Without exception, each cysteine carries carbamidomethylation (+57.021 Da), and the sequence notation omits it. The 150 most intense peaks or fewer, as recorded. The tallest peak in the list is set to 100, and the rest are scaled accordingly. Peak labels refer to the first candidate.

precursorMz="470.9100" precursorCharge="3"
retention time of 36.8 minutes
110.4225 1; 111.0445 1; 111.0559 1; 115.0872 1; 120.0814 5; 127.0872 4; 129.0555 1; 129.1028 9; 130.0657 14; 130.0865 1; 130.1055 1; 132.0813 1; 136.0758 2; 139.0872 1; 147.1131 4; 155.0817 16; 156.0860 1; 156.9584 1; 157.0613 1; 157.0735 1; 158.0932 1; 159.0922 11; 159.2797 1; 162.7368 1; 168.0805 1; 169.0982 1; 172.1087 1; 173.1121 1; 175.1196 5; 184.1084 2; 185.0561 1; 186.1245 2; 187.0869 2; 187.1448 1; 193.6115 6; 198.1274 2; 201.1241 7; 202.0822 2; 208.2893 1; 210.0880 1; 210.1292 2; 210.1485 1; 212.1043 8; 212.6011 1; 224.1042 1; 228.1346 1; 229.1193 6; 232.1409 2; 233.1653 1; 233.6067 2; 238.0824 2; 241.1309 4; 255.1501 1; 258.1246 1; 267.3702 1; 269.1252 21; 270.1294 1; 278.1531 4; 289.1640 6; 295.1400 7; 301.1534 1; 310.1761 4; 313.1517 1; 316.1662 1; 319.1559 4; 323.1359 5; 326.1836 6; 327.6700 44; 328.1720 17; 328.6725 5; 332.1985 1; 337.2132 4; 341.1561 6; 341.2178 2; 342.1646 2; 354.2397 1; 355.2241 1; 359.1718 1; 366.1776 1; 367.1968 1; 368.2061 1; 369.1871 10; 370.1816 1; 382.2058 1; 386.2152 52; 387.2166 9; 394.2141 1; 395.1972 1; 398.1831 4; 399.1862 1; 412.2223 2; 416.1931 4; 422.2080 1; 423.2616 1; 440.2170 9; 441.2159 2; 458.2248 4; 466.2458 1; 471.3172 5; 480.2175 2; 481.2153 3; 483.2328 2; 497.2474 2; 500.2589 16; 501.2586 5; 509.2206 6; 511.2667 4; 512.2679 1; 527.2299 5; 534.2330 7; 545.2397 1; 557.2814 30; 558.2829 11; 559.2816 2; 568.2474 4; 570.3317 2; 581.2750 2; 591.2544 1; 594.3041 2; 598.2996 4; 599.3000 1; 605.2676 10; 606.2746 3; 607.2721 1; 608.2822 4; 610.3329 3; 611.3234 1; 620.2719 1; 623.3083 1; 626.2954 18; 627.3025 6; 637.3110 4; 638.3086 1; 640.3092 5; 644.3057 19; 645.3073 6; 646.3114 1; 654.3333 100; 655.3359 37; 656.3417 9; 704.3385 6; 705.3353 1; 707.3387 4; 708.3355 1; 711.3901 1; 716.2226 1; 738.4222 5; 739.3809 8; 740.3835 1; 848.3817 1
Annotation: 127.0872 int(PG-CO); 155.0817 int(PG); 156.0860 int(PG) isotope; 158.0932 y1-NH3+; 159.0922 immonium W; 175.1196 y1+; 184.1084 int(NP-CO); 193.6115 y4++; 201.1241 a2+; 212.1043 int(NP); 229.1193 b2+; 232.1409 y2+; 258.1246 int(AW); 269.1252 int(PGN); 270.1294 int(PGN) isotope; 289.1640 y3+; 319.1559 y7-NH3++; 327.6700 y7++; 328.1720 y7++ isotope; 328.6725 y7++ 2nd isotope; 359.1718 int(TAW); 366.1776 int(PGNP); 368.2061 y4-H2O+; 369.1871 y4-NH3+; 386.2152 y4+; 387.2166 y4+ isotope; 416.1931 int(GTAW); 440.2170 b5-H2O+; 441.2159 b5-H2O+ isotope; 458.2248 b5+; 483.2328 y5-NH3+; 500.2589 y5+; 501.2586 y5+ isotope; 557.2814 y6+; 558.2829 y6+ isotope; 559.2816 y6+ 2nd isotope; 626.2954 b6-H2O+; 627.3025 b6-H2O+ isotope; 637.3110 y7-NH3+; 638.3086 y7-NH3+ isotope; 644.3057 b6+; 645.3073 b6+ isotope; 646.3114 b6+ 2nd isotope; 654.3333 y7+; 655.3359 y7+ isotope; 656.3417 y7+ 2nd isotope; 739.3809 b7-H2O+; 740.3835 b7-H2O+ isotope
Likeliest peptide: VEGTAWLPGNPGGR (99%)
Mods: none
Formula: C62H95N19O19
Backbone bonds with an ion: 10 of 13
Taxon: Homo sapiens
Stretches of unproven order: V1-E2, G3-A5

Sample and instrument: Source organism: Homo sapiens. Peptides were produced with trypsin as the protease. Fragment ions were generated by HCD.